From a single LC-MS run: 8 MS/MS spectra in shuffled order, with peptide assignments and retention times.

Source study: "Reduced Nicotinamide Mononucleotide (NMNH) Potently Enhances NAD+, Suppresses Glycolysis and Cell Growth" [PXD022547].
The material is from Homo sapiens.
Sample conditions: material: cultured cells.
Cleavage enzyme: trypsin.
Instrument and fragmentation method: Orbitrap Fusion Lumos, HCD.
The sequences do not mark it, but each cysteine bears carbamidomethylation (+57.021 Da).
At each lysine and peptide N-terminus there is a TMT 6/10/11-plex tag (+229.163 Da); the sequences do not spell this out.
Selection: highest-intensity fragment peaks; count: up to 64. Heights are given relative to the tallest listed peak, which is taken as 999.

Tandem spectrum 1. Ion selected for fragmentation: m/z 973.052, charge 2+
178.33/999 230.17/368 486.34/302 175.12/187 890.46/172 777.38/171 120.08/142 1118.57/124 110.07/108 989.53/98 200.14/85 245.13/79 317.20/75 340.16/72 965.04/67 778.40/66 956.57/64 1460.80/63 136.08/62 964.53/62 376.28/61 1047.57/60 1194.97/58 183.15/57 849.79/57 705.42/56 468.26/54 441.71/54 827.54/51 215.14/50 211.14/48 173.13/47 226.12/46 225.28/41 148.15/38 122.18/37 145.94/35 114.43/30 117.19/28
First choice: SCQTALVEILDVIVR [near certain]
Assignments: y1 (175.12), intact tag (230.17), b1 (317.20), y4 (486.34), b5 (777.38), y7 (827.54), b6 (890.46), y8 (956.57), parent-NH3++ (964.53), b7 (989.53), b8 (1118.57)
tR = 105.8 min

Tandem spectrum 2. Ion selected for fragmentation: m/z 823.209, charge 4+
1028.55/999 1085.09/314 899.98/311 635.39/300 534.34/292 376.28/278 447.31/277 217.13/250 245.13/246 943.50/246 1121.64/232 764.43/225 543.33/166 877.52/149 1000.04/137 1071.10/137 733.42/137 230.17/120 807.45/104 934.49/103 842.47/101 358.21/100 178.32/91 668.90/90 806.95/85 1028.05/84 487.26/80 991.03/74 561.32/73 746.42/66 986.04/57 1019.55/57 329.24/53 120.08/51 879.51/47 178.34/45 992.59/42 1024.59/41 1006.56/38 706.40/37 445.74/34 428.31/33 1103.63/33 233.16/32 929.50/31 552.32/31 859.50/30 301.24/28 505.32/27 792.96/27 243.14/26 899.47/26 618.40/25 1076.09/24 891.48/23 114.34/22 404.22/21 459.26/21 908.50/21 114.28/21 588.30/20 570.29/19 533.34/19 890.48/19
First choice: VVDYTTAKEFADSLGIPFLETSAK [near certain]
Assignments: Imm-F (120.08), internal PF-CO (217.13), intact tag (230.17), internal LE (243.14), internal PF (245.13), a1 (301.24), b1 (329.24), internal IPF (358.21), y1 (376.28), b2 (428.31), y2 (447.31), internal PFLE (487.26), y3 (534.34), b3 (543.33), y8-H2O++ (552.32), y8++ (561.32), internal PFLET (588.30), y4 (635.39), b8++ (668.90), b4 (706.40), b9++ (733.42), y5 (764.43), b10++ (806.95), b5 (807.45), b11++ (842.47), y6-H2O (859.50), y6 (877.52), b6-H2O (890.48), b12-NH3++ (891.48), b12++ (899.98), b6 (908.50), b13-H2O++ (934.49), b13++ (943.50), b14-H2O++ (991.03), b14++ (1000.04), b15-H2O++ (1019.55), y7 (1024.59), b15++ (1028.55), b16-H2O++ (1076.09), b16++ (1085.09), y8-H2O (1103.63), y8 (1121.64)
tR = 104.9 min

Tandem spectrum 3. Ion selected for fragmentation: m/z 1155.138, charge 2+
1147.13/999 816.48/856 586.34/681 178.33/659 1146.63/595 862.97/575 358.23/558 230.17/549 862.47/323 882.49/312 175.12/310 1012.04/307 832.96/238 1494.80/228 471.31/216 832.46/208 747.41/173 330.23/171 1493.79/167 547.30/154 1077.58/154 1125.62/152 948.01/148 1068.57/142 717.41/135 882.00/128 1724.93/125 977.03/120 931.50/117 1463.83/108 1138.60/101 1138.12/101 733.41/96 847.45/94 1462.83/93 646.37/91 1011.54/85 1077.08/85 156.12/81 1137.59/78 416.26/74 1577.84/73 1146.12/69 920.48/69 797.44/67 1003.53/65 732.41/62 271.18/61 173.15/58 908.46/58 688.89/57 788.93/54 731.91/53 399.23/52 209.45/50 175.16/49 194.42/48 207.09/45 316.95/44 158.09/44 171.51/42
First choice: QLDFNSSKDVAVMQLR [near certain]
Assignments: y1-NH3 (158.09), y1 (175.12), intact tag (230.17), y2-NH3 (271.18), a1 (330.23), b1 (358.23), y3-NH3 (399.23), y3 (416.26), b2 (471.31), y4 (547.30), b3 (586.34), y5 (646.37), y6 (717.41), y11++ (731.91), y11++ 13C (732.41), b4 (733.41), b9++ (747.41), y12++ (788.93), y7 (816.48), b11++ (832.46), b11++ 13C (832.96), b5 (847.45), y13++ (862.47), y13++ 13C (862.97), b12++ (882.00), y8 (931.50), b14++ (1011.54), parent-H2O++ (1146.12), parent-NH3++ (1146.63), parent-NH3++ 13C (1147.13), y11 (1462.83), y11 13C (1463.83), b9 (1493.79), b9 13C (1494.80)
tR = 65.6 min

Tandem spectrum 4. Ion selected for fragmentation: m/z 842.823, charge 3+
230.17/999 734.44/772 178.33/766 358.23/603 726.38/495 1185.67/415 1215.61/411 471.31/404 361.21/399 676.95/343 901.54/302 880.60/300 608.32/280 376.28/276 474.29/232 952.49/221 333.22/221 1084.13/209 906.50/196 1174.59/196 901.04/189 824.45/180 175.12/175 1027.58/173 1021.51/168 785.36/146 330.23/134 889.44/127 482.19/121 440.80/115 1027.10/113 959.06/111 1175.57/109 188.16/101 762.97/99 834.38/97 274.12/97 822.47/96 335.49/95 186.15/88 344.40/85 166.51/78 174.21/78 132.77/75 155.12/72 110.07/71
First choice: MLHDYIGDKDFKK [near certain]
Assignments: Imm-H (110.07), intact tag (230.17), a1 (333.22), b1 (361.21), y1 (376.28), y3++ (440.80), b2 (474.29), y5++ (676.95), b4 (726.38), y7++ (762.97), y3 (880.60), b5 (889.44), y9++ (901.04), y9++ 13C (901.54), y11++ (1027.10), b8 (1174.59)
tR = 51.5 min

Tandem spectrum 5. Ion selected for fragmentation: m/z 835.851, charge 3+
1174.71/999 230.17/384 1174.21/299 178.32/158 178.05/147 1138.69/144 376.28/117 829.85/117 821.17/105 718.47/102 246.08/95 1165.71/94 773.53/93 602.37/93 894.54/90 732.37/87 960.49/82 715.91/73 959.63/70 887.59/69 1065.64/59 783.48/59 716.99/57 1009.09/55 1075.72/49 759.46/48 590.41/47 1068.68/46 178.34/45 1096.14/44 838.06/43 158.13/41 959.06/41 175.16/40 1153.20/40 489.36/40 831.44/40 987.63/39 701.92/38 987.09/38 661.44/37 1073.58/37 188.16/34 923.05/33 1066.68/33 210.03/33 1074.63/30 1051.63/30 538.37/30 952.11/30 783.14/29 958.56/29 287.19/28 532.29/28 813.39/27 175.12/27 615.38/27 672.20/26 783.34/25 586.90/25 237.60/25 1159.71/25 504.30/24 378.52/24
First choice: GSGTAEVELKKGATLK [near certain]
Assignments: intact tag (230.17), b1 (287.19), y1 (376.28), y2 (489.36), a4 (504.30), b4 (532.29), y6++ (538.37), y3 (590.41), y4 (661.44), b10++ (715.91), y7++ (716.99), y5 (718.47), b6 (732.37), y8++ (773.53), parent-H2O+++ (829.85), b7 (831.44), y9++ (838.06), y10++ (887.59), b11++ (894.54), b12++ (923.05), y11++ (952.11), b13++ (958.56), b13++ 13C (959.06), b8 (960.49), y12++ (987.63), b14++ (1009.09), b15++ (1065.64), y14++ (1066.68), b9 (1073.58), y6 (1075.72)
tR = 45.1 min

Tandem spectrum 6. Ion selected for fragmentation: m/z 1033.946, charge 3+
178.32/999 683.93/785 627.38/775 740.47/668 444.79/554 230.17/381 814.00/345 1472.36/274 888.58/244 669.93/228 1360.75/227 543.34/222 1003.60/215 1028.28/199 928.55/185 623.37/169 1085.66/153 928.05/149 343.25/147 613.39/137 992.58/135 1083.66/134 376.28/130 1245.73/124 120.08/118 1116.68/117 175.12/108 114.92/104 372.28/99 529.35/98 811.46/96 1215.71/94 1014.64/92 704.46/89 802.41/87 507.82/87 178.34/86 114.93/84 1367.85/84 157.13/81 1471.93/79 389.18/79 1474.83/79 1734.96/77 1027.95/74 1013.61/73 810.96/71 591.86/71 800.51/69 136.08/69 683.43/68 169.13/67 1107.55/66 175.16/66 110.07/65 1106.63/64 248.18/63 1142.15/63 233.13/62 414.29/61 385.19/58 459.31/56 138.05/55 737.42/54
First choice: LAKENAPAIIFIDEIDAIATKR [near certain]
Assignments: Imm-F (120.08), y1 (175.12), intact tag (230.17), b1 (343.25), b2 (414.29), y6++ (444.79), internal TK (459.31), b5++ (507.82), b6++ (543.34), b7++ (591.86), y9++ (623.37), b8++ (627.38), b9++ (683.93), y4 (704.46), y11++ (737.42), b10++ (740.47), y5-NH3 (800.51), y12++ (810.96), y12++ 13C (811.46), b11++ (814.00), y6 (888.58), b13++ (928.05), b13++ 13C (928.55), b14++ (992.58), y7 (1003.60), b5 (1014.64), parent-H2O+++ (1027.95), parent-NH3+++ (1028.28), b6 (1085.66), b16++ (1106.63), y8 (1116.68), b17++ (1142.15), y9 (1245.73), y10 (1360.75)
tR = 99.6 min

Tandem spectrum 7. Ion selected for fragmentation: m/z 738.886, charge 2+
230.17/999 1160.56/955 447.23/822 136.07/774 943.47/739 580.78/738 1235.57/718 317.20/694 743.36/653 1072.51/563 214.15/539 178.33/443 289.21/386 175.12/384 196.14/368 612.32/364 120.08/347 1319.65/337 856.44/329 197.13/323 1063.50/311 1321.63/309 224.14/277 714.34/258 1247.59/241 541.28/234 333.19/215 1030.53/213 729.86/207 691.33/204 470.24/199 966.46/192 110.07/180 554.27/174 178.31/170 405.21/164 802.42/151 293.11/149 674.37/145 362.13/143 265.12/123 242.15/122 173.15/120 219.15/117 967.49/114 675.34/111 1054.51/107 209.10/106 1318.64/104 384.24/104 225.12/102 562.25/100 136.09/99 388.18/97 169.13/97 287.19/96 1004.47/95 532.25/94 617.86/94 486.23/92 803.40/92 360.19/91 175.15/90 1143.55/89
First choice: SPPYQLDSQGR [near certain]
Assignments: Imm-Y (136.07), y1 (175.12), intact tag (230.17), a1 (289.21), b1 (317.20), y3 (360.19), internal YQL (405.21), y4 (447.23), internal PPYQ (486.23), y9++ (532.25), y5 (562.25), y10++ (580.78), b4 (674.37), y6 (675.34), internal PPYQLD (714.34), parent-H2O++ (729.86), b5 (802.42), y7 (803.40), y8 (966.46), b7 (1030.53), y9 (1063.50), y10-NH3 (1143.55), y10 (1160.56)
tR = 35.5 min

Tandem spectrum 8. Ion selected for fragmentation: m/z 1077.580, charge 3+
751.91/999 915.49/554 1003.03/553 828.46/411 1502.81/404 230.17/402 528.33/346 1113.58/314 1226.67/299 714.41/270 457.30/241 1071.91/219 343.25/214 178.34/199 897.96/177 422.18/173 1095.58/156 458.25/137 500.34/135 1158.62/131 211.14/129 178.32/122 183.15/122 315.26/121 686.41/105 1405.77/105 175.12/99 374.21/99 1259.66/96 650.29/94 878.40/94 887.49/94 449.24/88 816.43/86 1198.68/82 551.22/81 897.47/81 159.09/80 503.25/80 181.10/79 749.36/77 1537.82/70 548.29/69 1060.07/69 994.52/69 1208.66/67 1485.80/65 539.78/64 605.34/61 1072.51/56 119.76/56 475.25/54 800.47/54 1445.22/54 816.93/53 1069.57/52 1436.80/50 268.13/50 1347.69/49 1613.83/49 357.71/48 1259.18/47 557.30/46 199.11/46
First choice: INAWNSPTLPIYEPGLKEVVESCR [near certain]
Assignments: Imm-W (159.09), y1 (175.12), internal PT-H2O (181.10), internal LP-CO (183.15), internal PT (199.11), internal LP (211.14), intact tag (230.17), a1 (315.26), b1 (343.25), internal PIY (374.21), y3 (422.18), b2 (457.30), a3 (500.34), internal PIYE (503.25), b3 (528.33), y4 (551.22), y5 (650.29), a4 (686.41), b4 (714.41), y6 (749.36), y11++ (751.91), y12++ (816.43), b5 (828.46), y7 (878.40), a6 (887.49), b6-H2O (897.47), y13++ (897.96), b6 (915.49), b7-H2O (994.52), y15++ (1003.03), parent-NH3+++ (1071.91), b8-H2O (1095.58), b8 (1113.58), y18++ (1158.62), a9 (1198.68), b9-H2O (1208.66), b9 (1226.67), y10 (1405.77), b11 (1436.80), y11-NH3 (1485.80), y11 (1502.81)
tR = 87.4 min